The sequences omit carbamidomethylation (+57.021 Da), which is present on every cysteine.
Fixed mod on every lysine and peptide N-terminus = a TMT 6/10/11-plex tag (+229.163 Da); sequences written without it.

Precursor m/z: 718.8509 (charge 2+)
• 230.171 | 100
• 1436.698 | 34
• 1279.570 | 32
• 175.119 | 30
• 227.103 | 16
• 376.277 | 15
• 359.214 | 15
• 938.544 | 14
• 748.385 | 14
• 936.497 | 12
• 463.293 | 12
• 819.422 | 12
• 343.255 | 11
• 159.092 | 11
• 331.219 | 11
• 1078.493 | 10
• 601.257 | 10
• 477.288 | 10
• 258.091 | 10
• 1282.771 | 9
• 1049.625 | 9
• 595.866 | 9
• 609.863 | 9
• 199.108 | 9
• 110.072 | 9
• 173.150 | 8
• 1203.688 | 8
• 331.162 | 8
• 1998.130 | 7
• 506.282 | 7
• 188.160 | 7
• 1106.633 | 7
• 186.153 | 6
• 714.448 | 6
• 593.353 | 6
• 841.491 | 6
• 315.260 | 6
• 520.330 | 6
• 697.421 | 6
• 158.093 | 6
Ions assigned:
mz,ion
230.171,whole tag
1436.698,parent
175.119,y1
359.214,b1
748.385,b5
819.422,b6
159.092,immonium W
331.219,a1
1078.493,y9
601.257,y4-17
506.282,b2
158.093,y1-17
Ranking:
1) EFAGNAPCWR (prob. 99%)
Mods: only the fixed ones
Bonds covered: 5 of 9
Order not fixed by the main ion series: A3-N5, P7-W9

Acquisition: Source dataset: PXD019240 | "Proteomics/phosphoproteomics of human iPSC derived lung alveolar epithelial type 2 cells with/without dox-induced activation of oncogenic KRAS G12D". The sample material stems from Homo sapiens. Sample details: strain: iPSC line with NKX2-1 GFP and SFTPC tdTomato reporters; material: iPSC-derived alveolar epithelial type 2 cells; genotype: doxycycline-inducible KRAS G12D in AAVS1; extract: whole proteome; tmt mix: doxycycline vs vehicle. Enzyme: trypsin. The mass spectrometer used for acquisition was Q Exactive HF-X. The software merged each recognised isotope cluster into one peak at charge 1.